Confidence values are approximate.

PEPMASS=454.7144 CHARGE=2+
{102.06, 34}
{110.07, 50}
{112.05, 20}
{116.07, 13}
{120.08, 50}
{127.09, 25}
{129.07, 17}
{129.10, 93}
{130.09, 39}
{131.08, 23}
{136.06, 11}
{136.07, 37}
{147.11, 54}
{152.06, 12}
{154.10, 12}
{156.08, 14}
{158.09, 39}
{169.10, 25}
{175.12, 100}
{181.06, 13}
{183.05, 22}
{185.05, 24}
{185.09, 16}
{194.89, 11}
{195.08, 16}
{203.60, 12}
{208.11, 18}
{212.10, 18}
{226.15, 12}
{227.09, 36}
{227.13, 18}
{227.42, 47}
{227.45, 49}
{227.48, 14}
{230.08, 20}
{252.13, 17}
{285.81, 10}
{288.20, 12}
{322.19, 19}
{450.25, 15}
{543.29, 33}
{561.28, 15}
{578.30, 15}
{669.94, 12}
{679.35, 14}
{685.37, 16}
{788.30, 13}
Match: DNTQQFR (confident)
Modified residues: none | Chemical formula: C37H57N13O14 | Calculated monoisotopic mass: 907.4148 Da | Error: -0.6 ppm | Organism: Homo sapiens | Order not shown by the fragments: D1-N2
Interpreted peaks:
- 175.12: y1
- 120.08: imm. F
- 158.09: y1-NH3
- 230.08: b2
- 322.19: y2
- 450.25: y3
- 578.30: y4
- 561.28: y4-NH3
- 679.35: y5

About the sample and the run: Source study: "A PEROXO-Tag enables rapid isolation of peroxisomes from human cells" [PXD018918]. The sample was taken from Homo sapiens. Sample details: strain: HEK293T; material: whole-cell lysate; extract: none (whole-cell digest); pool: Control-PEROXO and HA-PEROXO cells combined, high pH fractionated. Proteins were subjected to digestion with trypsin. Spectrometer: Q Exactive HF-X.